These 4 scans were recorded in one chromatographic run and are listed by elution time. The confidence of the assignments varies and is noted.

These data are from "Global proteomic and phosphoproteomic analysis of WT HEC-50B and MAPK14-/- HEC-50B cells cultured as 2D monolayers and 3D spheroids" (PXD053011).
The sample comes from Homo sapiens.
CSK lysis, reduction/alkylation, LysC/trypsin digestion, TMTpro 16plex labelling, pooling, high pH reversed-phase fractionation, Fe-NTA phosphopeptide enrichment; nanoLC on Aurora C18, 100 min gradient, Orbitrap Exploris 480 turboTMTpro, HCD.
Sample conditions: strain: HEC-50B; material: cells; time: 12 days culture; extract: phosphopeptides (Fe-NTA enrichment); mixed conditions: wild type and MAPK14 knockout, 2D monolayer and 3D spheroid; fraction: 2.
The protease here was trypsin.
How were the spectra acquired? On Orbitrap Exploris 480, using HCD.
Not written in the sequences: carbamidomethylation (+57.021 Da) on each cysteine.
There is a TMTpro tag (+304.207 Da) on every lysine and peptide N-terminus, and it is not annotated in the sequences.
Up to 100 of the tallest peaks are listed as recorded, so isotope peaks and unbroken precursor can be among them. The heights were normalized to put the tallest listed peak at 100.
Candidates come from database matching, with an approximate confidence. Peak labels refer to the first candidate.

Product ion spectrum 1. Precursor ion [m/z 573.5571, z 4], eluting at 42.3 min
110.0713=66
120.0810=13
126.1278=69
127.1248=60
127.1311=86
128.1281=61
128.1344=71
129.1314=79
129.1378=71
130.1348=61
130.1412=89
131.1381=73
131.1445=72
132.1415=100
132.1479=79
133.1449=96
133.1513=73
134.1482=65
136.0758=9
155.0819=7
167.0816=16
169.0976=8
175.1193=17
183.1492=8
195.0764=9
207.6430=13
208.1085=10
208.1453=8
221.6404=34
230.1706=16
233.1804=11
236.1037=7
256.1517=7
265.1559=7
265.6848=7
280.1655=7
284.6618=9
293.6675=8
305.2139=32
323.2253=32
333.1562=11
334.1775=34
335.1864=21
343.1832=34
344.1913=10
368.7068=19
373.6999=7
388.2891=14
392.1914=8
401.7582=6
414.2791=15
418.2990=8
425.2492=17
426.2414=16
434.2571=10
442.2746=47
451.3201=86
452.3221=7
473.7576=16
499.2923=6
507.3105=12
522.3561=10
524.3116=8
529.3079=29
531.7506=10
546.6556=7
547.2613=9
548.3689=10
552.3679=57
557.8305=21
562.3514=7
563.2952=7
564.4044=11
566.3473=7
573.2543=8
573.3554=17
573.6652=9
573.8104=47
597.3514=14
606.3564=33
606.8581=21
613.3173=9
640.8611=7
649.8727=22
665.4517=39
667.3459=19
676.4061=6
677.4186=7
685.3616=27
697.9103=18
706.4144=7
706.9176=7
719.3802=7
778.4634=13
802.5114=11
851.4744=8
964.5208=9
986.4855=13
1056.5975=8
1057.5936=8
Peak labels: 451.32 y1 +K | 552.37 y2 +T | 665.45 y3 +L | 802.51 y4 +H | 401.76 y4 2+ | 557.83 y8 2+ | 606.36 y9 2+ +P | 649.87 y10 2+ +S | 706.41 y11 2+ +L | 442.27 b1 +H | 221.64 b1 2+ | 529.31 b2 +S | 265.16 b2 2+ | 597.35 y9-H2O 2+ | 640.86 y10-H2O 2+ | 256.15 b2-H2O 2+ | 685.36 b4-H3PO4 | 343.18 b4-H3PO4 2+ | 531.75 b7-H2O 2+ | 414.28 a1 | 155.08 PG internal | 547.26 PGGPTH internal | 110.07 Imm-H | 305.21 whole tag | 126.13 reporter ion | 127.12 reporter ion | 127.13 reporter ion | 128.13 reporter ion | 128.13 reporter ion | 129.13 reporter ion | 129.14 reporter ion | 130.13 reporter ion | 130.14 reporter ion | 131.14 reporter ion | 131.14 reporter ion | 132.14 reporter ion | 132.15 reporter ion | 133.14 reporter ion | 133.15 reporter ion | 134.15 reporter ion | 452.32 y1 isotope | 606.86 y9 2+ isotope | 706.92 y11 2+ isotope
Candidate: HSSS[+79.9663]PLSPGGPTHLTK
Match confidence: medium
Competing matches: HSS[+79.9663]SPLSPGGPTHLTK (very low)
These differ only in where the modification sits.

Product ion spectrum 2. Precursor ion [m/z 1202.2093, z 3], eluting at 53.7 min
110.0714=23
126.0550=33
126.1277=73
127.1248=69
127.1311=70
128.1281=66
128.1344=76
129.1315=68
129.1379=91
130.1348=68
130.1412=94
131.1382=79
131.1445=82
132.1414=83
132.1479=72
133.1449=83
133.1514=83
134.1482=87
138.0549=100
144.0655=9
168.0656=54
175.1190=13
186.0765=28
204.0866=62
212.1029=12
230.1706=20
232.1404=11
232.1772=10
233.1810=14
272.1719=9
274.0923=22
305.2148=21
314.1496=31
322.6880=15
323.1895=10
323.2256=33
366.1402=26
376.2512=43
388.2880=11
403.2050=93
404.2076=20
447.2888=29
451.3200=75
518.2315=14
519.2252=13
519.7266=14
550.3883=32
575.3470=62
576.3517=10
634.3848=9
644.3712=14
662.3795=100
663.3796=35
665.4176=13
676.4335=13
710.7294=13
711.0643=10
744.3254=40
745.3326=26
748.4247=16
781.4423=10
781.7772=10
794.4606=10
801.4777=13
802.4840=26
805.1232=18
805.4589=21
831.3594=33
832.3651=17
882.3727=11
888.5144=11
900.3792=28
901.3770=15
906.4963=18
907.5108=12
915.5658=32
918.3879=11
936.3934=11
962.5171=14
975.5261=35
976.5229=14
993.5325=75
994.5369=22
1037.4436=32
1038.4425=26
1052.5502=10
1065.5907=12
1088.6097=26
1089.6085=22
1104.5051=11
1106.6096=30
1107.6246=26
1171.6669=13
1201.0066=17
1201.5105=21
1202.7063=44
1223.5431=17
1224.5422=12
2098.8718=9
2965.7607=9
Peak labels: 175.12 y1 +R | 232.14 y2 +G | 403.21 y5 +GGG | 518.23 y6 +D | 744.33 y8 +PE | 831.36 y9 +S | 376.25 b1 +A | 447.29 b2 +A | 575.35 b3 +Q | 662.38 b4 +S | 906.50 b6 +PF | 993.53 b7 +S | 1106.61 b8 +I | 900.38 y10-H3PO4 | 1037.44 y11-H3PO4 | 519.23 y11-H3PO4 2+ | 1223.54 y13-H3PO4 | 644.37 b4-H2O | 975.53 b7-H2O | 1088.61 b8-H2O | 634.38 a4 | 110.07 Imm-H | 305.21 whole tag | 126.13 reporter ion | 127.12 reporter ion | 127.13 reporter ion | 128.13 reporter ion | 128.13 reporter ion | 129.13 reporter ion | 129.14 reporter ion | 130.13 reporter ion | 130.14 reporter ion | 131.14 reporter ion | 131.14 reporter ion | 132.14 reporter ion | 132.15 reporter ion | 133.14 reporter ion | 133.15 reporter ion | 134.15 reporter ion | 404.21 y5 isotope | 519.73 y11-H3PO4 2+ isotope | 576.35 b3 isotope | 663.38 b4 isotope | 745.33 y8 isotope | 832.37 y9 isotope | 901.38 y10-H3PO4 isotope | 976.52 b7-H2O isotope | 994.54 b7 isotope | 1038.44 y11-H3PO4 isotope | 1089.61 b8-H2O isotope | 1224.54 y13-H3PO4 isotope
Candidate: AAQSPFSIPNSSSGPYGSQDSVHS[+79.9663]SPEDGGGGR isolated at M+1
Match confidence: fairly high
Competing matches: AAQSPFSIPNSSSGPYGSQDSVHSS[+79.9663]PEDGGGGR isolated at M+1 (very low)
These differ only in where the modification sits.
PTMs: phosphorylation on S24
Chemical formula: C141[13C]7H225N42[15N]2O59P
Intensity explained: 68%
Bonds covered: 13 of 32
Order not fixed by the main ion series: P5-F6, P9-S24, P26-E27

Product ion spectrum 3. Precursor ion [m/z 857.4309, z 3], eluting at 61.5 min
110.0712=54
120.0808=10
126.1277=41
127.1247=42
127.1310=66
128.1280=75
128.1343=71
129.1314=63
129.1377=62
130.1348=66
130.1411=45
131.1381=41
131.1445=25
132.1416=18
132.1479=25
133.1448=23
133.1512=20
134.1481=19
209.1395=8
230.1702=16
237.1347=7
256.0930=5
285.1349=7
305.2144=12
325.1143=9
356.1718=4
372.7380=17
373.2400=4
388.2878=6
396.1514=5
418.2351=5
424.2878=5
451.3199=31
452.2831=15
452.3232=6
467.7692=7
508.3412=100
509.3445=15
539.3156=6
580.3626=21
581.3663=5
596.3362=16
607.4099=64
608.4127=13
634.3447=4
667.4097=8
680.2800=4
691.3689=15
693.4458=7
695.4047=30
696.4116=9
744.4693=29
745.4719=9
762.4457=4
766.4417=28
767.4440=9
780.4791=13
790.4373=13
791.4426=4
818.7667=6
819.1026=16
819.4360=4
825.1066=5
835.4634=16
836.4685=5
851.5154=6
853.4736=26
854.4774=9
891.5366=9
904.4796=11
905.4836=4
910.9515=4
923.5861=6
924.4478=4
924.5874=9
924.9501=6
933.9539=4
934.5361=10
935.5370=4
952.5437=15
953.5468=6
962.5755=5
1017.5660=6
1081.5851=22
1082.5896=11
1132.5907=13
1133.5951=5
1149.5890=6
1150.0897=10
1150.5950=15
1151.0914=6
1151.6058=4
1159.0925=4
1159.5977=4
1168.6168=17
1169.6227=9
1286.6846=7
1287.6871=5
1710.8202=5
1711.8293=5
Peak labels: 451.32 y1 +K | 508.34 y2 +G | 607.41 y3 +V | 744.47 y4 +H | 372.74 y4 2+ | 891.54 y5 +F | 962.58 y6 +A | 452.28 b1 +F | 539.32 b2 +S | 596.34 b3 +G | 695.40 b4 +V | 766.44 b5 +A | 853.47 b6 +S | 952.54 b7 +V | 1081.59 b8 +E | 1168.62 b9 +S | 835.46 b6-H2O | 934.54 b7-H2O | 424.29 a1 | 667.41 a4 | 209.14 HV-CO internal | 237.13 HV internal | 285.13 FH internal | 356.17 AFH internal | 110.07 Imm-H | 120.08 Imm-F | 305.21 whole tag | 126.13 reporter ion | 127.12 reporter ion | 127.13 reporter ion | 128.13 reporter ion | 128.13 reporter ion | 129.13 reporter ion | 129.14 reporter ion | 130.13 reporter ion | 130.14 reporter ion | 131.14 reporter ion | 131.14 reporter ion | 132.14 reporter ion | 132.15 reporter ion | 133.14 reporter ion | 133.15 reporter ion | 134.15 reporter ion | 373.24 y4 2+ isotope | 452.32 y1 isotope | 509.34 y2 isotope | 608.41 y3 isotope | 696.41 b4 isotope | 745.47 y4 isotope | 767.44 b5 isotope | 836.47 b6-H2O isotope | 854.48 b6 isotope | 935.54 b7-H2O isotope | 953.55 b7 isotope | 1082.59 b8 isotope | 1169.62 b9 isotope
Candidate: FSGVASVESSS[+79.9663]GEAFHVGK
Match confidence: low
Competing matches: FSGVASVESS[+79.9663]SGEAFHVGK (very low); FSGVASVES[+79.9663]SSGEAFHVGK (very low)
These differ only in where the modification sits.

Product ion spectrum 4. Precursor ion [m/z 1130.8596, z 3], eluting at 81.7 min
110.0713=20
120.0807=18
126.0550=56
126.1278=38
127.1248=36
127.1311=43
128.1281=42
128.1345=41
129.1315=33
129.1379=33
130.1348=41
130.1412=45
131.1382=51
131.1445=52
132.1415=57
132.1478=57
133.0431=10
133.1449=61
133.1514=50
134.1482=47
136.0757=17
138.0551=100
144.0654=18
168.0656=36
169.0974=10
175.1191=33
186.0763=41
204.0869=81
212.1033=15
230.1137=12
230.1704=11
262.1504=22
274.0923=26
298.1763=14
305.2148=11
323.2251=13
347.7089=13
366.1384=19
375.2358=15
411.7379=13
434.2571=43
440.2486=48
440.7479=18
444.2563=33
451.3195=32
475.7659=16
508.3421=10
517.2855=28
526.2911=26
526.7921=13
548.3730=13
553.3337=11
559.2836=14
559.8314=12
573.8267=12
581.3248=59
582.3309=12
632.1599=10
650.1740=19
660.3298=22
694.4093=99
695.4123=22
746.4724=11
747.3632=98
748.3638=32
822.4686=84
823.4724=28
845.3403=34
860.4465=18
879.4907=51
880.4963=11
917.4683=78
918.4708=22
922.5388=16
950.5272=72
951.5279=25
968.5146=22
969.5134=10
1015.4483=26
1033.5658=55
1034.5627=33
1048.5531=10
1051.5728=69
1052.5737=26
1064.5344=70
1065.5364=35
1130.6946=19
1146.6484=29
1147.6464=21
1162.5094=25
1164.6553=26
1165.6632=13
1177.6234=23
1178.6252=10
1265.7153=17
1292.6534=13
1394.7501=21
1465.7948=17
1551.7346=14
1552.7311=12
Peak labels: 175.12 y1 +R | 262.15 y2 +S | 375.24 y3 +L | 845.34 y7 | 1015.45 y9 +GL | 1162.51 y10 +F | 434.26 b1 +E | 581.32 b2 +F | 694.41 b3 +L | 822.47 b4 +Q | 879.49 b5 +G | 950.53 b6 +A | 1051.57 b7 +T | 1164.66 b8 +I | 1265.72 b9 +T | 1394.75 b10 +E | 1465.79 b11 +A | 444.26 y4-H3PO4 | 559.28 y5-H3PO4 | 660.33 y6-H3PO4 | 747.36 y7-H3PO4 | 860.45 y8-H3PO4 | 917.47 y9-H3PO4 | 1064.53 y10-H3PO4 | 1177.62 y11-H3PO4 | 1292.65 y12-H3PO4 | 1551.73 y15-H3PO4 | 1033.57 b7-H2O | 1146.65 b8-H2O | 553.33 a2 | 212.10 GAT-H2O internal | 230.11 GAT internal | 120.08 Imm-F | 133.04 Imm-C(cam) | 305.21 whole tag | 126.13 reporter ion | 127.12 reporter ion | 127.13 reporter ion | 128.13 reporter ion | 128.13 reporter ion | 129.13 reporter ion | 129.14 reporter ion | 130.13 reporter ion | 130.14 reporter ion | 131.14 reporter ion | 131.14 reporter ion | 132.14 reporter ion | 132.15 reporter ion | 133.14 reporter ion | 133.15 reporter ion | 134.15 reporter ion | 582.33 b2 isotope | 695.41 b3 isotope | 748.36 y7-H3PO4 isotope | 823.47 b4 isotope | 880.50 b5 isotope | 918.47 y9-H3PO4 isotope | 951.53 b6 isotope | 1034.56 b7-H2O isotope | 1052.57 b7 isotope | 1065.54 y10-H3PO4 isotope | 1147.65 b8-H2O isotope | 1165.66 b8 isotope | 1178.63 y11-H3PO4 isotope | 1552.73 y15-H3PO4 isotope
Candidate: EFLQGATITEACDGSDDIFGLSTDS[+79.9663]LSR isolated at M+1
Match confidence: high
Competing matches: none found
PTMs: phosphorylation on S25
Chemical formula: C134[13C]7H223N34[15N]2O56PS
Intensity explained: 73%
Bonds covered: 17 of 27
Order not fixed by the main ion series: C12-I18, G20-L21, S22-S25